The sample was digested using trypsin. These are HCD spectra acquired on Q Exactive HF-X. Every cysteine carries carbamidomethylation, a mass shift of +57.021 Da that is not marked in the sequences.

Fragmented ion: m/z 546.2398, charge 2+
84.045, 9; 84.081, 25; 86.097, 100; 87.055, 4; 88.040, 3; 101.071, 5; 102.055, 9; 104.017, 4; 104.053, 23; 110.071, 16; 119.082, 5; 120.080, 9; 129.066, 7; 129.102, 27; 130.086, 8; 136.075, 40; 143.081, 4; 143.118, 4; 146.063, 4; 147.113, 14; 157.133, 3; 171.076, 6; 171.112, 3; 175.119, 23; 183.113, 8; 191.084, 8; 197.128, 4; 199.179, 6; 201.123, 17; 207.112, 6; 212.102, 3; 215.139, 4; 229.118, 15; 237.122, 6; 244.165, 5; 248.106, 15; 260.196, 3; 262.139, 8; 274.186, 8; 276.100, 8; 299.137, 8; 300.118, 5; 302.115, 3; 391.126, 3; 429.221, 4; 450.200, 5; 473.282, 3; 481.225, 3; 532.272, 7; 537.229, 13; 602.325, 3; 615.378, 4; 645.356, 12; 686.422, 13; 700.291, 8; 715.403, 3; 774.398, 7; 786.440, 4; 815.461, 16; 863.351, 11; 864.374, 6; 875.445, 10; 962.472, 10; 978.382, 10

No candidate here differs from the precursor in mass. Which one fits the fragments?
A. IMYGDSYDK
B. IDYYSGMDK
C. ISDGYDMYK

Answer: B, IDYYSGMDK. Tally of matched b and y ions: 3 for A, 8 for B and 3 for C.

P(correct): 99%
Fragment matches:
immonium K-NH3: 84.08
immonium L/I: 86.10
immonium D: 88.04
immonium M: 104.05
y1-H2O: 129.10
y1-NH3: 130.09
immonium Y: 136.08
y1: 147.11
a2: 201.12
b2: 229.12
y2: 262.14
internal-SGM: 276.10
internal-SGMD: 391.13
y4: 450.20
y5: 537.23
y6: 700.29
y7: 863.35
y8: 978.38